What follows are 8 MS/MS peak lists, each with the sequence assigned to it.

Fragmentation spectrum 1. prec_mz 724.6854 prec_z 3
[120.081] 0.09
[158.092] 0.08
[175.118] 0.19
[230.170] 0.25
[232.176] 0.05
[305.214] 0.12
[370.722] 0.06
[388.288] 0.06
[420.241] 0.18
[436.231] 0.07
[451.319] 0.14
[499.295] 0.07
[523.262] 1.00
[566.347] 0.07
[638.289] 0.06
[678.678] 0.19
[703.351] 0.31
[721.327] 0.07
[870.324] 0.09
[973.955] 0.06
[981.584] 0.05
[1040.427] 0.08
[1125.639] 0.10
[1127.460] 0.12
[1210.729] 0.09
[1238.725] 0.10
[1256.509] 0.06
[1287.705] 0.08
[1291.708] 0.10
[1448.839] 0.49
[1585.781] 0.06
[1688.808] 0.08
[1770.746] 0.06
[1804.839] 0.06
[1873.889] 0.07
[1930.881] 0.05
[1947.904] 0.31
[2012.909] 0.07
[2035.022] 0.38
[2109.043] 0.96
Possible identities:
1. [+304.2071]-DK[+304.2071]ESGIC[+45.9877]M[+15.9949]DSGGFR	90%
Organism: Mus musculus
Measured neutral mass: 2171.034 Da
Labelled peaks: y1 175.12, y4 436.23, y5 523.26, y6 638.29, b1 420.24, b3 981.58, b5 1125.64, b6 1238.73, y1-NH3 158.09, y7-CH4SO 721.33, y8-CH4SO 870.32, y10-CH4SO 1040.43, y11-CH4SO 1127.46, y12-CH4SO 1256.51, y13-CH4SO 1688.81, b9-CH4SO 1585.78, a6 1210.73, parent-CH4SO^3 703.35, F immonium 120.08, whole tag 305.21

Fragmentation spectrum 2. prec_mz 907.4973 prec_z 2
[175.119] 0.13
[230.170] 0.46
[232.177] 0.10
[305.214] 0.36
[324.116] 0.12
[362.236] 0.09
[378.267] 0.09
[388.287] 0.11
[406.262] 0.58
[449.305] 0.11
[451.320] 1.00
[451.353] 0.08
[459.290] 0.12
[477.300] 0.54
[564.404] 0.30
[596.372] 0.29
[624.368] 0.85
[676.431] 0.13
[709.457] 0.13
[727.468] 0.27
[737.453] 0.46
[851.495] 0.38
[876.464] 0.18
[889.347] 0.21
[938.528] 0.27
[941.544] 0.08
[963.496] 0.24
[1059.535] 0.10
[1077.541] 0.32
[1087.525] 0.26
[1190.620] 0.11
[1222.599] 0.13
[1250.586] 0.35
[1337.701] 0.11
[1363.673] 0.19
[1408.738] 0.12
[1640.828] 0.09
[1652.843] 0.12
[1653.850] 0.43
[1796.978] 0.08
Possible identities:
1. [+304.2071]-TAFINSC[+45.9877]YIK[+304.2071]	90%
Organism: Mus musculus
Measured neutral mass: 1812.980 Da
Labelled peaks: y1 451.32, y2 564.40, y3 727.47, y4 876.46, y5 963.50, y6 1077.54, y7 1190.62, y8 1337.70, y9 1408.74, b1 406.26, b2 477.30, b3 624.37, b4 737.45, b5 851.50, b6 938.53, b7 1087.53, b8 1250.59, b9 1363.67, y3-H2O 709.46, y6-H2O 1059.54, b2-H2O 459.29, a1 378.27, a2 449.31, a3 596.37, a8 1222.60, whole tag 305.21

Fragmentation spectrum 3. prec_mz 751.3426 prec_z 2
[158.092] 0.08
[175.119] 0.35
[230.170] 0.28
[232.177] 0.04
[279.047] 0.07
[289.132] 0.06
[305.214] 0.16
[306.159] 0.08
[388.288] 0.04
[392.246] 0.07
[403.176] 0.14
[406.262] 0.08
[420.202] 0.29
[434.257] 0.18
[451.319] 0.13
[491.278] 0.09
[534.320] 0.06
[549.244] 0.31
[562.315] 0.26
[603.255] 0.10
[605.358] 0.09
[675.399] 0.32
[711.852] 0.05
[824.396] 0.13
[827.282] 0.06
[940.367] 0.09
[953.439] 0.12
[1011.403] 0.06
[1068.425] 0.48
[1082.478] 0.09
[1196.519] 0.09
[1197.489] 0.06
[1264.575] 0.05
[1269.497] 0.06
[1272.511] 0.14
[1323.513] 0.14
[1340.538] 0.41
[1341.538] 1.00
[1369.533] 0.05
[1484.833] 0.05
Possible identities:
1. [+304.2071]-EGALC[+45.9877]EENMR	90%
Organism: Mus musculus
Measured neutral mass: 1500.671 Da
Labelled peaks: y1 175.12, y2 306.16, y3 420.20, y4 549.24, y6 827.28, y7 940.37, y8 1011.40, y9 1068.43, b1 434.26, b2 491.28, b3 562.32, b4 675.40, b5 824.40, b6 953.44, b7 1082.48, b8 1196.52, y1-NH3 158.09, y2-NH3 289.13, y3-NH3 403.18, a1 406.26, a3 534.32, int C[+45.9877]E 279.05, whole tag 305.21

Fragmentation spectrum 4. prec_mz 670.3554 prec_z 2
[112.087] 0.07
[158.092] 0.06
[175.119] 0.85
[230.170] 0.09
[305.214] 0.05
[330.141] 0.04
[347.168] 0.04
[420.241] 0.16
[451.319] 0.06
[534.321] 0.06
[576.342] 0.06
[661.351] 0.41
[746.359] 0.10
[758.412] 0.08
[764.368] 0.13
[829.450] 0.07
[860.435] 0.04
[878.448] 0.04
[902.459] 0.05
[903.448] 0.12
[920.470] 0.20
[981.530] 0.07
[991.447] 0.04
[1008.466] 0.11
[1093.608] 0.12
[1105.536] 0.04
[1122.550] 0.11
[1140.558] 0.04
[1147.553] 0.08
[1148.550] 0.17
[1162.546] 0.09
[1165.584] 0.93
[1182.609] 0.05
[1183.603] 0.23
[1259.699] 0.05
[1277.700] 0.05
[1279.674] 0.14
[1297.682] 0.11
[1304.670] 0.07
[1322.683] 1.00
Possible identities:
1. [TMTpro]-DRAQAFGDR	99%
Elemental formula: C50[13C]7H91N17[15N]2O18
Cleavages seen: 4 of 8
Organism: Mus musculus
Measured neutral mass: 1338.696 Da
Stretches of unproven order: A3-F6, G7-D8
Labelled peaks: y1 175.12, y3 347.17, y7 764.37, y8 920.47, b1 420.24, b2 576.34, b8 1165.58, y1-NH3 158.09, y3-NH3 330.14, y7-H2O 746.36, y8-H2O 902.46, y8-NH3 903.45, b4-NH3 758.41, b5-NH3 829.45, parent-H2O^2 661.35, R-NH3 immonium 112.09, whole tag 305.21

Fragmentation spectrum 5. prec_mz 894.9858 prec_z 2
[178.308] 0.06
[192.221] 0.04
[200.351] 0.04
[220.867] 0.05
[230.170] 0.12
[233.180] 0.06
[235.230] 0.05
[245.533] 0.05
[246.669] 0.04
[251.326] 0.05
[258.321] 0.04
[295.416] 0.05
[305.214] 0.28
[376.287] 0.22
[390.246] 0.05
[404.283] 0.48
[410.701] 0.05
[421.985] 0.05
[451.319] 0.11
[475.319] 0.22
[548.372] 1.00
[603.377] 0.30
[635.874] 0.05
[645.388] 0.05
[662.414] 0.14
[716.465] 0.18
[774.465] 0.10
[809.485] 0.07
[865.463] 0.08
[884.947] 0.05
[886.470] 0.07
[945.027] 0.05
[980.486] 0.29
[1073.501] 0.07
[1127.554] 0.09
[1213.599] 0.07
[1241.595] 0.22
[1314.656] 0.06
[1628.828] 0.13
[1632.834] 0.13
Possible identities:
1. [+304.2071]-VAQLC[+45.9877]DFNPK[+304.2071]	90%
Organism: Mus musculus
Measured neutral mass: 1787.957 Da
Labelled peaks: y1 451.32, y2 548.37, y3 662.41, y4 809.49, y6 1073.50, y8 1314.66, b1 404.28, b2 475.32, b3 603.38, b4 716.47, b5 865.46, b6 980.49, b7 1127.55, b8 1241.60, y3-NH3 645.39, a1 376.29, a8 1213.60, parent-NH3^2 886.47, whole tag 305.21

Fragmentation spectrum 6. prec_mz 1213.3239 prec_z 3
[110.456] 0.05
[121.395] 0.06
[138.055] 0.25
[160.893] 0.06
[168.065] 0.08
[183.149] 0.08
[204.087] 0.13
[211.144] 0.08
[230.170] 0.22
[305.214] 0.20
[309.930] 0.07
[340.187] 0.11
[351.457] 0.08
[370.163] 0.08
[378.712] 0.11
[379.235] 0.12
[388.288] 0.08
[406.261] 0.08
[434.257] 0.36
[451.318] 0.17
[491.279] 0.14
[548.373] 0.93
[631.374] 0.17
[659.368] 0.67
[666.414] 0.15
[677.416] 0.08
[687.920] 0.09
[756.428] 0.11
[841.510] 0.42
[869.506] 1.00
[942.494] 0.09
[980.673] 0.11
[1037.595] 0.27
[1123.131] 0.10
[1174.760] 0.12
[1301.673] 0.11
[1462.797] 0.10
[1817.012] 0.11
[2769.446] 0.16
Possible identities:
1. [TMTpro]-EGPAPIPAPLEATGSEPTEDAEGHK[TMTpro]PK[TMTpro]	90%
Elemental formula: C142[13C]21H260N34[15N]6O52
Cleavages seen: 12 of 26
Organism: Mus musculus
Measured neutral mass: 3636.950 Da
Stretches of unproven order: P3-A4, P7-A8, P9-E16, P17-D20, A21-E22, G23-H24
Labelled peaks: y1 451.32, y2 548.37, y3 980.67, y5 1174.76, y7^2 687.92, y11 1817.01, y21 2769.45, b1 434.26, b2 491.28, b4 659.37, b5 756.43, b6 869.51, b8 1037.60, a1 406.26, a4 631.37, a6 841.51, int PI-CO 183.15, int PI 211.14, int PLE 340.19, int PAPI 379.24, whole tag 305.21

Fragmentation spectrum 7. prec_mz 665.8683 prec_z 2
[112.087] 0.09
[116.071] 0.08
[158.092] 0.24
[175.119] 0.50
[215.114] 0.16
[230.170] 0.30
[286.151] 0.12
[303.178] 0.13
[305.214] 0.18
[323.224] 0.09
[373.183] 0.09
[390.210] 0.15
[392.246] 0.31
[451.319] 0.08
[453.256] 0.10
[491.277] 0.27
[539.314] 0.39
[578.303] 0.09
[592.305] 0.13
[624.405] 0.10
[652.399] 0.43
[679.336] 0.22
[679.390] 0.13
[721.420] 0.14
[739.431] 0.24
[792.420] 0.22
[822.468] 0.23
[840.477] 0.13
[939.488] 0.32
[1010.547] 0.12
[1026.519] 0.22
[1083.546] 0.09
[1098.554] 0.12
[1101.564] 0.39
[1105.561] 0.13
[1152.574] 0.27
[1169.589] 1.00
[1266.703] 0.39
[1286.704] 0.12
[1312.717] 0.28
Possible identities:
1. [TMTpro]-SFLSTTSAGR	99%
Elemental formula: C51[13C]7H96N14[15N]2O19
Cleavages seen: 8 of 9
Organism: Mus musculus
Measured neutral mass: 1329.722 Da
Stretches of unproven order: A8-G9
Labelled peaks: y1 175.12, y3 303.18, y4 390.21, y6 592.31, y7 679.34, y8 792.42, y9 939.49, b1 392.25, b2 539.31, b3 652.40, b4 739.43, b5 840.48, y1-NH3 158.09, y2-NH3 215.11, y3-NH3 286.15, y4-NH3 373.18, b4-H2O 721.42, b5-H2O 822.47, b7-H2O 1010.55, a3 624.41, R-NH3 immonium 112.09, whole tag 305.21

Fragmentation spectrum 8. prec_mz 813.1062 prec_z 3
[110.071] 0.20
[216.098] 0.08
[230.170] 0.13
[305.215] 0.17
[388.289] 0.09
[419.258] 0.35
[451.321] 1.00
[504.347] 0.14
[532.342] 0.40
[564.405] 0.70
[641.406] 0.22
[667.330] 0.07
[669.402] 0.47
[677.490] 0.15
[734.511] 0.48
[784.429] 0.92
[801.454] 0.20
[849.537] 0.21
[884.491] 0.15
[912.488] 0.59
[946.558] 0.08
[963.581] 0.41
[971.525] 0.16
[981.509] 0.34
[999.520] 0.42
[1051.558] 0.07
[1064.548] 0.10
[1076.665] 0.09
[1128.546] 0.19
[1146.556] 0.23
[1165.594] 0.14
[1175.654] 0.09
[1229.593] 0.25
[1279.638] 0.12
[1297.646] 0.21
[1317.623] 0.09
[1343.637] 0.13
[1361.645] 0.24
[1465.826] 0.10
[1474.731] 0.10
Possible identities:
1. [TMTpro]-NIHDQSM[Oxidation]TNINDGLLK[TMTpro]	99%
Elemental formula: C91[13C]14H175N25[15N]4O34S
Cleavages seen: 14 of 15
Organism: Mus musculus
Measured neutral mass: 2436.297 Da
Stretches of unproven order: T8-N9
Labelled peaks: y1 451.32, y2 564.41, y3 677.49, y4 734.51, y5 849.54, y6 963.58, y7 1076.67, b1 419.26, b2 532.34, b3 669.40, b4 784.43, b5 912.49, b6 999.52, b7 1146.56, b9 1361.65, b10 1474.73, y6-NH3 946.56, b6-H2O 981.51, b7-H2O 1128.55, b8-H2O 1229.59, b9-CH4SO 1297.65, b9-H2O 1343.64, a2 504.35, a3 641.41, a5 884.49, a6 971.53, int QS 216.10, H immonium 110.07, whole tag 305.22

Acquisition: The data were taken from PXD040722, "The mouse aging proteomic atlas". This one is from Mus musculus. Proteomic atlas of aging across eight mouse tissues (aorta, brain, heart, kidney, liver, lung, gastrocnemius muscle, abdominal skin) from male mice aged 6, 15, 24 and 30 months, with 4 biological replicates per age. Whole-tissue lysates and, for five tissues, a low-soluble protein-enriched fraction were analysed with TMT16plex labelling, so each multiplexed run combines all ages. Enzyme used for proteolysis: trypsin. The peptides were measured on Orbitrap Fusion Lumos.